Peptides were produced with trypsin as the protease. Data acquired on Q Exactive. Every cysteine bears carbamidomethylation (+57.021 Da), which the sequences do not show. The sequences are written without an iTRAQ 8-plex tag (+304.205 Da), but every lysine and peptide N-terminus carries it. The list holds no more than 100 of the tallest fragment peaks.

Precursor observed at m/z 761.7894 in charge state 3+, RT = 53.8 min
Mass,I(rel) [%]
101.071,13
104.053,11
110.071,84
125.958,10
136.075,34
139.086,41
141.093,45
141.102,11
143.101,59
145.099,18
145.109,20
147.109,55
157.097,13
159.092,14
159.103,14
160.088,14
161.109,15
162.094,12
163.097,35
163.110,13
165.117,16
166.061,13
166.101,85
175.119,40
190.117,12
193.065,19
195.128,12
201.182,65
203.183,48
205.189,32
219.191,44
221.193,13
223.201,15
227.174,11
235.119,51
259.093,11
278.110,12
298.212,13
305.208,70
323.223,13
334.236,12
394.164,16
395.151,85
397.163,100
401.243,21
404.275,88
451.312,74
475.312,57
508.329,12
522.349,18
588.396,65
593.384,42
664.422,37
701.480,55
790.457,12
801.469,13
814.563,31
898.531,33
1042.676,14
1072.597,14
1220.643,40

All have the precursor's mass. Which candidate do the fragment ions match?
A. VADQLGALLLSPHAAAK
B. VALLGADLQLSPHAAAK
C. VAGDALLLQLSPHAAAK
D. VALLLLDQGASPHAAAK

Which one? D, VALLLLDQGASPHAAAK. Matched b and y fragment ions: 8 for A, 10 for B, 8 for C and 12 for D.

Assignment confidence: 99%
Interpreted peaks: b(1) (404.275), immonium H (110.071), y(1) (451.312), intact tag (305.208), b(3) (588.396), b(2) (475.312), b(4) (701.480), y(3) (593.384), y(4) (664.422), y(6) (898.531), b(5) (814.563), y(5) 2+ (401.243), y(2) (522.349), b(7) (1042.676), immonium Q (101.071), b(13)-H2O 2+ (801.469)